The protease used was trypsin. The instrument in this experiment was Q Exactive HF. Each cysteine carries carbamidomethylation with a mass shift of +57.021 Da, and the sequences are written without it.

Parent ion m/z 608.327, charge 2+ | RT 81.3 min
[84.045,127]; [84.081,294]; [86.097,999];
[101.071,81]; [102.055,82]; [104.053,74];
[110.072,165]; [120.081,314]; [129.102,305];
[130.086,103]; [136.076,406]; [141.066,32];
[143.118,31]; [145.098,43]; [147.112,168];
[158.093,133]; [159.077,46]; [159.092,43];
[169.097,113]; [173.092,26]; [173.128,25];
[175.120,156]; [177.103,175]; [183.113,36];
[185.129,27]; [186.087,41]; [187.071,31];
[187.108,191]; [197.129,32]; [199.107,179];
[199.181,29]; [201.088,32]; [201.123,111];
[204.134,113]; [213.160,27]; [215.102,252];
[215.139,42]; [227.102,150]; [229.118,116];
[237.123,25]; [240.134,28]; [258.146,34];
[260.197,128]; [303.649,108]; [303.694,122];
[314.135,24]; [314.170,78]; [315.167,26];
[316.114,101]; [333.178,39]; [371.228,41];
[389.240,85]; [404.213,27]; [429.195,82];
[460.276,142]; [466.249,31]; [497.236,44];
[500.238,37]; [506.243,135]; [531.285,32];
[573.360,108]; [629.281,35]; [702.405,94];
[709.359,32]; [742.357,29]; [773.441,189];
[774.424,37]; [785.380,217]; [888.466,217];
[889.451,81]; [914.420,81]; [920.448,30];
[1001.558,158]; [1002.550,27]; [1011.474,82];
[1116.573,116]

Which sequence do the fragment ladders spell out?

The precursor sits at m/z 608.327 with charge 2+, so the neutral mass is 1214.639 Da.

With water plus a proton (19.018) as the starting point, the y ladder from the C-terminus reads:
y1 147.112: +128.094 = K
y2 260.197: +113.085 = L/I
y3 389.240: +129.043 = E
y4 460.276: +71.036 = A
y5 573.360: +113.084 = L/I
y6 702.405: +129.045 = E
y7 773.441: +71.036 = A
y8 888.466: +115.025 = D
y9 1001.558: +113.092 = L/I
y10 1116.573: +115.015 = D
Subtracting the last y ion from MH+: 99.07 = V

Peptide matched to the spectrum: VDLDAEIAELK, computed mass 1214.639 Da. These steps cannot tell L from I.

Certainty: high
Ion assignments: Imm-L/I (86.097), y1-H2O (129.102), Imm-K-NH3 (84.081), b2 (215.102), y8 (888.466), a2 (187.108), y7 (773.441), y1 (147.112), y9 (1001.558), y4 (460.276), y2 (260.197), Imm-E-H2O (84.045), y10 (1116.573), y5 (573.360), y1-NH3 (130.086), int(DAE) (316.114), y6 (702.405), y3 (389.240), Imm-E (102.055), int(LDAE) (429.195), int(AEI) (314.170), y3-H2O (371.228)